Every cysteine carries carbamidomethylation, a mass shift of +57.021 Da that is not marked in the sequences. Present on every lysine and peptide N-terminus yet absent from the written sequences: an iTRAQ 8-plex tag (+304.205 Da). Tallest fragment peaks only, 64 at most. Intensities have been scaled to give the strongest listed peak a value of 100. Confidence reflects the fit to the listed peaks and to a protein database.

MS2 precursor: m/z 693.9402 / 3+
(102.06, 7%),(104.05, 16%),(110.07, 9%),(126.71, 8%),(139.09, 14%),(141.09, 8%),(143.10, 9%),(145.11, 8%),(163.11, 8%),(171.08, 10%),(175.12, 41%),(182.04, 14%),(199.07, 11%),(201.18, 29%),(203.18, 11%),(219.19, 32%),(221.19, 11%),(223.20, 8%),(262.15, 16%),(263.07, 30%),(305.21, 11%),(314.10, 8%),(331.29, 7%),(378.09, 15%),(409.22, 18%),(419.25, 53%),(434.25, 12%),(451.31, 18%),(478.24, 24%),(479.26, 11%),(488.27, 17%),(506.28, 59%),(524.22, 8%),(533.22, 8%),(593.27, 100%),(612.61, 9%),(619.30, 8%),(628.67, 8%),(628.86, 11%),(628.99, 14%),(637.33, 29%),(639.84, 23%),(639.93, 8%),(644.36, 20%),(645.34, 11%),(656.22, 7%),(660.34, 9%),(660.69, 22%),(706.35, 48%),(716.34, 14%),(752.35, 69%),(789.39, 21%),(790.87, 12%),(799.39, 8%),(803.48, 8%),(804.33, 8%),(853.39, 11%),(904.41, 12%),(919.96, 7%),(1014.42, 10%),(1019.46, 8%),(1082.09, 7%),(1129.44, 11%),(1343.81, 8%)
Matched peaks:
y1+ +R	175.12
y2+ +S	262.15
y3+ +F	409.22
y6+ +LDS[Phospho]	804.33
b1+ +N	419.25
b2+ +S	506.28
b3+ +M	637.33
b4+ +D	752.35
b6+ +M[Oxidation]D	1014.42
b7+ +D	1129.44
y4-H3PO4+	478.24
y5-H3PO4+	593.27
y6-H3PO4+	706.35
y7-H3PO4+	853.39
y10-NH3++	656.22
b2-H2O+	488.27
DM[Oxidation] internal	263.07
DM[Oxidation]D internal	378.09
imm. M	104.05
intact tag	305.21
Likeliest peptide: NSMDM[Oxidation]DDM[Oxidation]LDS[Phospho]FSR
Assignment confidence: 99%
Mods: oxidation on M5, oxidation on M8 and phosphorylation on S11
Calculated mass: 2078.7939 Da
Precursor error: +2.3 ppm
Intensity explained: 53%
Cleavages seen: 10 of 13
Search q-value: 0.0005
Protein match: DUF6824 domain-containing protein (PHATRDRAFT_46499, B7G1F6)
Position in protein: 429-442
Taxon: Phaeodactylum tricornutum

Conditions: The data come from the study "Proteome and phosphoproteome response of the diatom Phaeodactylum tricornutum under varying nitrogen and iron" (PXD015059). Sample origin: Phaeodactylum tricornutum. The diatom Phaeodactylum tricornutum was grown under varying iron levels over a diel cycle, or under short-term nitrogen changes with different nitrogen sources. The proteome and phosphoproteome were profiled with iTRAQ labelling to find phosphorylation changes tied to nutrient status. Sample conditions: material: cells. Protease: trypsin. Which instrument? LTQ Orbitrap Velos.